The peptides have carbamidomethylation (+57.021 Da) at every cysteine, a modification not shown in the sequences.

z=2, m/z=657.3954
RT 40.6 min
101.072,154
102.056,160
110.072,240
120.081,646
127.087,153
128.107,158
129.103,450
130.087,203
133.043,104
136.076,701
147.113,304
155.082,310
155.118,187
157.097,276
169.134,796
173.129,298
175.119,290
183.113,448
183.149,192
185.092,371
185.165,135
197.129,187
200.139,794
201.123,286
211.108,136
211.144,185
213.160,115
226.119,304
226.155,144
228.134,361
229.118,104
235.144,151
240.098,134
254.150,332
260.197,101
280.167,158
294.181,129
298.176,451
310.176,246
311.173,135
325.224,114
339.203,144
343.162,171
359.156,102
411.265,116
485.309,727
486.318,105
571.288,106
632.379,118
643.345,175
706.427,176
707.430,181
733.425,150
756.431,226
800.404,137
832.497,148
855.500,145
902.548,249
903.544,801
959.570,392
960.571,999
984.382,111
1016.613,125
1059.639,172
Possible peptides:
- SPLLAVTFPQIK 99%
Modifications: none
Molecular formula: C63H104N14O16
Calculated monoisotopic mass: 1312.7755 Da
Precursor mass error: +0.6 ppm
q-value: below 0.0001
Order not shown by the fragments: S1-P2, P9-Q10
Peaks accounted for:
y4	485.309
imm. F	120.081
b3	298.176
y1-H2O	129.103
b2	185.092
y1	147.113
a2	157.097
y1-NH3	130.087
b3-H2O	280.167
imm. Q	101.072
y6	733.425
y7	832.497
int(PQI)	339.203
y9	1016.613
y5	632.379
b4	411.265
y2	260.197

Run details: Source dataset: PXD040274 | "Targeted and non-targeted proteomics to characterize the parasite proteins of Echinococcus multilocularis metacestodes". The sample was obtained from Echinococcus multilocularis. Sample details: material: metacestode vesicle tissue; method: nanoLC C18, Q Exactive, data-dependent label-free. Protein digestion was performed with trypsin. Ion dissociation was performed by HCD.